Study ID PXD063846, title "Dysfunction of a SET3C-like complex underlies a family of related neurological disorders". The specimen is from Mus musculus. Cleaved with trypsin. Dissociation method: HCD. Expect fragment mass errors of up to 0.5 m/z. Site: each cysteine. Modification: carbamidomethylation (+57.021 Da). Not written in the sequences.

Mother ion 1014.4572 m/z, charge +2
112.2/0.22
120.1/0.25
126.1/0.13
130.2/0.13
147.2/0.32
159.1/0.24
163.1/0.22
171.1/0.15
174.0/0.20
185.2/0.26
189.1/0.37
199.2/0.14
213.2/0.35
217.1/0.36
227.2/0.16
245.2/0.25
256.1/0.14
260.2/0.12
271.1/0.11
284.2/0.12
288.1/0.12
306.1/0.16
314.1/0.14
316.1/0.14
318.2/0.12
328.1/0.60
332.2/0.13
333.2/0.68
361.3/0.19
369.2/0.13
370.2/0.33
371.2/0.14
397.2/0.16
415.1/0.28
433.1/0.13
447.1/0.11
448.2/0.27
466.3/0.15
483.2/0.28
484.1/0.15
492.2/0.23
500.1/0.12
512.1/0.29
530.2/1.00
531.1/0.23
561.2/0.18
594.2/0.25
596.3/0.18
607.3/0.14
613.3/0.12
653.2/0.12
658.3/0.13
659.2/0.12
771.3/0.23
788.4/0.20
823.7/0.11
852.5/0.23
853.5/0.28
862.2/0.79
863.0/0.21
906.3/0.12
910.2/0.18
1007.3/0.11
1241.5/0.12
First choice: W[Trp->Kynurenin]DPTGNLLASCSDDMTLK
Estimated confidence: toss-up, 40%
Ion assignments:
112.2/0.22 = ?
120.1/0.25 = ?
126.1/0.13 = ?
130.2/0.13 = y1-17
147.2/0.32 = y1
159.1/0.24 = ?
163.1/0.22 = a1
171.1/0.15 = ?
174.0/0.20 = ?
185.2/0.26 = ?
189.1/0.37 = ?
199.2/0.14 = ?
213.2/0.35 = ?
217.1/0.36 = ?
227.2/0.16 = ?
245.2/0.25 = ?
256.1/0.14 = ?
260.2/0.12 = y2
271.1/0.11 = ?
284.2/0.12 = ?
288.1/0.12 = b2-18
306.1/0.16 = b2
314.1/0.14 = ?
316.1/0.14 = ?
318.2/0.12 = ?
328.1/0.60 = ?
332.2/0.13 = ?
333.2/0.68 = ?
361.3/0.19 = y3
369.2/0.13 = ?
370.2/0.33 = ?
371.2/0.14 = ?
397.2/0.16 = ?
415.1/0.28 = ?
433.1/0.13 = ?
447.1/0.11 = ?
448.2/0.27 = ?
466.3/0.15 = ?
483.2/0.28 = ?
484.1/0.15 = ?
492.2/0.23 = y4
500.1/0.12 = ?
512.1/0.29 = ?
530.2/1.00 = ?
531.1/0.23 = ?
561.2/0.18 = b5
594.2/0.25 = ?
596.3/0.18 = ?
607.3/0.14 = y5
613.3/0.12 = ?
653.2/0.12 = ?
658.3/0.13 = b6-17
659.2/0.12 = ?
771.3/0.23 = b7-17
788.4/0.20 = b7
823.7/0.11 = ?
852.5/0.23 = ?
853.5/0.28 = ?
862.2/0.79 = y16^2+
863.0/0.21 = ?
906.3/0.12 = ?
910.2/0.18 = ?
1007.3/0.11 = ?
1241.5/0.12 = ?